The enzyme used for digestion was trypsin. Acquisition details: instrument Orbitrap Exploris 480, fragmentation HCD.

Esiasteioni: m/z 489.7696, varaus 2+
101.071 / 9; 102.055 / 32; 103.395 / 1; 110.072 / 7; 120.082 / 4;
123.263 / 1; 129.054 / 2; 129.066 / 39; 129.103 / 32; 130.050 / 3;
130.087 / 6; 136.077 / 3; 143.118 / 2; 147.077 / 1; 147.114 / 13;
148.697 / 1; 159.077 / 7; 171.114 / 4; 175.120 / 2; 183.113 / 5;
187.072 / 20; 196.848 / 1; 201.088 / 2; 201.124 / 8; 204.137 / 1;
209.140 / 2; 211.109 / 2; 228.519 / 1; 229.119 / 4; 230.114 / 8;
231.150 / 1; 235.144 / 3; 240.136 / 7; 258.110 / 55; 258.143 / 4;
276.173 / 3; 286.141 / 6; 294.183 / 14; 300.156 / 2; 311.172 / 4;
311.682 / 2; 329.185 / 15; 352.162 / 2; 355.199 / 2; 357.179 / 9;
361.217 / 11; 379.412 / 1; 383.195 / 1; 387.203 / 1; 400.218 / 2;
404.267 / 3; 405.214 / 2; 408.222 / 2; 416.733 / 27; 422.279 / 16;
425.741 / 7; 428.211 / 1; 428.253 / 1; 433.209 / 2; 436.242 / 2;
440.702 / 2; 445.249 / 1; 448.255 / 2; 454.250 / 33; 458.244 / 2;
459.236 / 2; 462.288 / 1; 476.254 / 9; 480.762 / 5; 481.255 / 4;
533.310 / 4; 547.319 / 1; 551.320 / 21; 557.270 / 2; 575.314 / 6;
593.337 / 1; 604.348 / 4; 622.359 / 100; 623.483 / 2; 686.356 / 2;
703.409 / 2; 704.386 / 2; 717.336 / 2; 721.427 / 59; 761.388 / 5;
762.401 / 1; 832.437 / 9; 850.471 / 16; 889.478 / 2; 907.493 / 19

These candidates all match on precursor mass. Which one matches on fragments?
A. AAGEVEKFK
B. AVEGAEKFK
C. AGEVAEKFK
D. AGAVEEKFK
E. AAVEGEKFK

Answer C: AGEVAEKFK. Tally of matched b and y ions: 7 for A, 12 for B, 15 for C, 10 for D and 7 for E.

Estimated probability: 99%
Peak identities: 101.07 is a2; 102.06 is immonium E; 120.08 is immonium F; 129.07 is b2; 129.10 is y1-H2O; 130.09 is y1-NH3; 143.12 is int(VA-CO); 147.11 is y1; 159.08 is int(GE-CO); 171.11 is int(VA); 187.07 is int(GE); 201.09 is int(AE); 201.12 is int(EV-CO); 211.11 is int(EV-H2O); 229.12 is int(EV); 230.11 is a3; 258.11 is b3; 276.17 is y2-H2O; 286.14 is int(GEV); 294.18 is y2; 300.16 is int(EVA); 311.68 is y5^2; 329.19 is a4; 357.18 is b4; 361.22 is y6^2; 387.20 is int(EKF-H2O); 404.27 is y3-H2O; 405.21 is int(EKF); 416.73 is y7-H2O^2; 422.28 is y3; 425.74 is y7^2; 428.25 is int(VAEK); 445.25 is y8-H2O^2; 454.25 is y8^2; 476.25 is int(AEKF); 480.76 is p-H2O^2; 481.26 is p-NH3^2; 533.31 is y4-H2O; 551.32 is y4; 604.35 is y5-H2O; 622.36 is y5; 721.43 is y6; 850.47 is y7; 889.48 is y8-H2O; 907.49 is y8